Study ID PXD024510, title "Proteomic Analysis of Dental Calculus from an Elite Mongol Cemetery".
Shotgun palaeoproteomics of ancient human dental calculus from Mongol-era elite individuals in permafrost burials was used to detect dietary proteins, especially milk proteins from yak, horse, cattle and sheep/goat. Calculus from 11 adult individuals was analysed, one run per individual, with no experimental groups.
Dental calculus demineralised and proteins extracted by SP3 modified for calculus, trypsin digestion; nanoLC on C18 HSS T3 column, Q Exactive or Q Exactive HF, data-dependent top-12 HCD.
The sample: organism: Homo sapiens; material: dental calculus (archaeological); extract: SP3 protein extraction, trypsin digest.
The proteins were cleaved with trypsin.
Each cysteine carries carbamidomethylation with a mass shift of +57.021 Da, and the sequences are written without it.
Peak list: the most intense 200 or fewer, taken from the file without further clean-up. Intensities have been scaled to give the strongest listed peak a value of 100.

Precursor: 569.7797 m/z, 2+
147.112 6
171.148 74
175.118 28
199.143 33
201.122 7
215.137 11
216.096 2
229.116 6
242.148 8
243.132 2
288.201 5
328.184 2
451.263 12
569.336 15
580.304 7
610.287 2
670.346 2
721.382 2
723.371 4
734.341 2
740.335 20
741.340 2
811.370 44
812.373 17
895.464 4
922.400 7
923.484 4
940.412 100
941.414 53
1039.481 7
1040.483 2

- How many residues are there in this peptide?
  A total of 9 residues.

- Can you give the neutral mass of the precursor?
  1137.545 Da = 2 × (m/z − 1.00728).

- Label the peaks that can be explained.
  175.118: y1 | 288.201: y2 | 451.263: y3 | 580.304: y4 | 740.335: y5 | 811.370: y6 | 940.412: y7 | 1039.481: y8 | 199.143: b2 | 328.184: b3 | 922.400: y7-H2O | 171.148: a2 | 201.122: int. VE-CO | 229.116: int. VE | 741.340: y5 isotope | 812.373: y6 isotope | 941.414: y7 isotope | 1040.483: y8 isotope

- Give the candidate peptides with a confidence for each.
  VVEACEYLR
Chance of being right: 99%

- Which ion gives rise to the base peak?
  m/z 940.412 is labelled y7, which refers to the last 7 residues (EACEYLR), charge 1+.

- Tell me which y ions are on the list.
  y1, y2, y3, y4, y5, y6, y7 and y8.

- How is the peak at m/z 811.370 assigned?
  The peak at m/z 811.370 is the ion y6, which here means the last 6 residues (ACEYLR), charge 1+.

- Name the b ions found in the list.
  b2 and b3.